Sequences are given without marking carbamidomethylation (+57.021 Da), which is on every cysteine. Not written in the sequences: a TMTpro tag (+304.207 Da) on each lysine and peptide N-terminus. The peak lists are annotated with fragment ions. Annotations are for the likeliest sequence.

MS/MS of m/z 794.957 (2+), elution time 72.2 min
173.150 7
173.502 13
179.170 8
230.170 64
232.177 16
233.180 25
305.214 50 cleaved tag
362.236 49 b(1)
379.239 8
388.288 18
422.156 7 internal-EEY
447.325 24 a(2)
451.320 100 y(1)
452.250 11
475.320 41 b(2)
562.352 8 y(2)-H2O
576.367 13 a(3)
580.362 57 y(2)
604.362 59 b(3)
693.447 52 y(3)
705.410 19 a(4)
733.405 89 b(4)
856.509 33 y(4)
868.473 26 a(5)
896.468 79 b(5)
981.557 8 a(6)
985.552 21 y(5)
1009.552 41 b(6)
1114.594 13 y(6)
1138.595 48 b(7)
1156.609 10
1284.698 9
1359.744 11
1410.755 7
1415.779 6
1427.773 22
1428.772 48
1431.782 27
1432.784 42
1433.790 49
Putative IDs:
1. GLEEYLEK (0.99)
Mods: only the fixed ones
Chemical formula: C60[13C]14H119N11[15N]4O22
Calculated mass: 1587.9005 Da
Backbone bonds with an ion: 7 of 7
Species: Rattus norvegicus
Precursor neutral mass: 1587.899 Da
Residues the ladder does not order: none

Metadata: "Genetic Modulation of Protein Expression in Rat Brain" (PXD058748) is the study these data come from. Sample organism: Rattus norvegicus. The sample: material: whole brain. Digestion of the proteins employed trypsin. The peptide ions were fragmented by HCD; the mass spectrometer was Orbitrap Fusion.